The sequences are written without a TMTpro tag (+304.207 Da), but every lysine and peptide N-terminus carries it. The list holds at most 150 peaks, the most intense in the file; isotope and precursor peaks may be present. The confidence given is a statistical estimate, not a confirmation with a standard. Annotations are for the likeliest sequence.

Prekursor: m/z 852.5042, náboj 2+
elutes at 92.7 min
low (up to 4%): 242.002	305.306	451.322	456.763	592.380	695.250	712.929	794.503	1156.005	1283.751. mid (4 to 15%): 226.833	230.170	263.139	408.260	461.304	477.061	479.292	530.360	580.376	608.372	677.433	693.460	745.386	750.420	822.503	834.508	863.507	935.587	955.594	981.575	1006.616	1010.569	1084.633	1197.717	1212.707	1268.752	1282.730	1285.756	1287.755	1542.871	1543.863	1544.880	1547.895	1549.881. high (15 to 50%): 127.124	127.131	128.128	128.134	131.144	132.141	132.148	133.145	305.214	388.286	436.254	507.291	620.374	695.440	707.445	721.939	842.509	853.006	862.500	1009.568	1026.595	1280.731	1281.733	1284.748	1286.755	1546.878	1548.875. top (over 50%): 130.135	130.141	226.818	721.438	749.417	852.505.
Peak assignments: y2 at 263.139, y3 at 695.440, y4 at 842.509, y5 at 955.594, y6 at 1084.633, y7 at 1197.717, y8 at 1268.752, b1 at 436.254, b2 at 507.291, b3 at 620.374, b4 at 749.417, b5 at 862.500, b6 at 1009.568, b7++ at 721.438, y3-H2O at 677.433, b7-NH3++ at 712.929, a1 at 408.260, a2 at 479.292, a3 at 592.380, a5 at 834.508, a6 at 981.575, precursor++ at 852.505, KP internal at 530.360, FK internal at 580.376, LFK internal at 693.460, ELFK internal at 822.503, intact tag at 305.214, tag reporter at 127.124, tag reporter at 127.131, tag reporter at 128.128, tag reporter at 128.134, tag reporter at 130.135, tag reporter at 130.141, tag reporter at 131.144, tag reporter at 132.141, tag reporter at 132.148, tag reporter at 133.145, b7++ isotope at 721.939, b4 isotope at 750.420, precursor++ isotope at 853.006, b5 isotope at 863.507, b6 isotope at 1010.569
Likeliest peptide: MALELFKPF
Certainty: 99%
Alternatives: none found
Monoisotopic mass: 1702.9977 Da | Precursor error: -2.3 ppm | Intensity explained: 72% | Cleavages seen: 7 of 8 | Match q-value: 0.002 | From protein: DNA-directed RNA polymerase subunit beta' (rpoC, Q6MJ10) | Residues: 372-380 | Precursor neutral mass: 1702.994 Da | Residues the ladder does not order: P8-F9

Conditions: Proteins were proteolysed with trypsin. The instrument in this experiment was Orbitrap Fusion Lumos.